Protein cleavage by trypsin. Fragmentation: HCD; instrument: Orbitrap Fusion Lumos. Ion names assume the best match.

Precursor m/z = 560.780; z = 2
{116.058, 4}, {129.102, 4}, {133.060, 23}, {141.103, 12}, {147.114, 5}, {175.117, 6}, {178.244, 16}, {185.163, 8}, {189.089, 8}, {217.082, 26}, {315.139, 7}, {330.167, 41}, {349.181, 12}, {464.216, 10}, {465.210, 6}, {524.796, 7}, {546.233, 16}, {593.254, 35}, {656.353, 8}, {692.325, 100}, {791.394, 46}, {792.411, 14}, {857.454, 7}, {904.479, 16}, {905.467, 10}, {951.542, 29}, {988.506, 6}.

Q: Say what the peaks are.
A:
175.117 y1 +R
349.181 y3 +SS
464.216 y4 +D
593.254 y5 +E
692.325 y6 +V
791.394 y7 +V
904.479 y8 +L
217.082 b2 +TD
330.167 b3 +L
189.089 a2

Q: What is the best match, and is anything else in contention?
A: TDLVVEDSSR 0.99

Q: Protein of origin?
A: Uncharacterized protein (I4F81_007328, A0ACC3C4U7, Pyropia yezoensis), residues 32 to 41.

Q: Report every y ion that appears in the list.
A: y1, y3, y4, y5, y6, y7 and y8.

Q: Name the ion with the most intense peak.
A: The identity of the m/z 692.325 peak is y6: the last 6 residues (VEDSSR), charge 1+.